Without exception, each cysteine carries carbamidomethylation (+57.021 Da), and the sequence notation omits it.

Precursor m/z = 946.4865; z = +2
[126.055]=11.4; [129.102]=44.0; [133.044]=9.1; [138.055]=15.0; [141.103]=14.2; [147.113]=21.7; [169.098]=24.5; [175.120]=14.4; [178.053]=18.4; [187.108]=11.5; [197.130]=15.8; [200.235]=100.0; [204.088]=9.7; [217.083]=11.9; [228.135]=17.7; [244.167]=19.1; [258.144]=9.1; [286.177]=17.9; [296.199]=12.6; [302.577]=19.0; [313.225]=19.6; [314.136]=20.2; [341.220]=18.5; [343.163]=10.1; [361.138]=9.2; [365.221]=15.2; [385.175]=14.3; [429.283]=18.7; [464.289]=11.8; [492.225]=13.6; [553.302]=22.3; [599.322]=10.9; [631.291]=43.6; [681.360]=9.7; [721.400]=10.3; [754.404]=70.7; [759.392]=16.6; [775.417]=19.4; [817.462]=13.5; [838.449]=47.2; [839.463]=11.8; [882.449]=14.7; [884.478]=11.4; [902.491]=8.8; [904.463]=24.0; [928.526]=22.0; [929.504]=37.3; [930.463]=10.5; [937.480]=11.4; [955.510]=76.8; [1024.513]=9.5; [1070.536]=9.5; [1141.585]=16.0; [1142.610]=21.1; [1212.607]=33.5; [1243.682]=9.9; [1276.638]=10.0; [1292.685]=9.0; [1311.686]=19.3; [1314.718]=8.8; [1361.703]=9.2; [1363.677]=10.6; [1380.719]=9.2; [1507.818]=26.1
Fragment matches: 147.113 -> y1 +K, 631.291 -> y5, 759.392 -> y6 +K, 955.510 -> y8 +PV, 1070.536 -> y9 +D, 1141.585 -> y10 +A, 1212.607 -> y11 +A, 1311.686 -> y12 +V, 1507.818 -> y14 +PV, 754.404 -> y14++, 838.449 -> y16++ +PA, 217.083 -> b2 +SE, 314.136 -> b3 +P, 385.175 -> b4 +A, 937.480 -> b10, 129.102 -> y1-H2O, 258.144 -> y2-H2O, 1243.682 -> b13-H2O, 296.199 -> int(PVV), 341.220 -> int(VVAA), 365.221 -> int(PAPV), 464.289 -> int(PAPVV), 553.302 -> int(PVVAAD)
Plausible peptides:
  SEPAPVVAADPVKPEEEK (confidence 0.99)
Bonds covered: 11 of 17
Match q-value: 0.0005
Source protein: Uncharacterized protein (GEV33_013945, A0A8J6L5X4)
Position in protein: 386-403
Taxon: Tenebrio molitor
Measured neutral mass: 1890.958 Da
Order not shown by the fragments: S1-E2, P5-V6, P11-V12, P14-E17

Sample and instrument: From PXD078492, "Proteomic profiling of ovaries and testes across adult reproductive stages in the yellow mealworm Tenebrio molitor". Sample origin: Tenebrio molitor. Recorded for this sample: material: ovary; time: 1 days post-eclosion. The proteins were cleaved with trypsin. These are HCD spectra acquired on Q Exactive HF.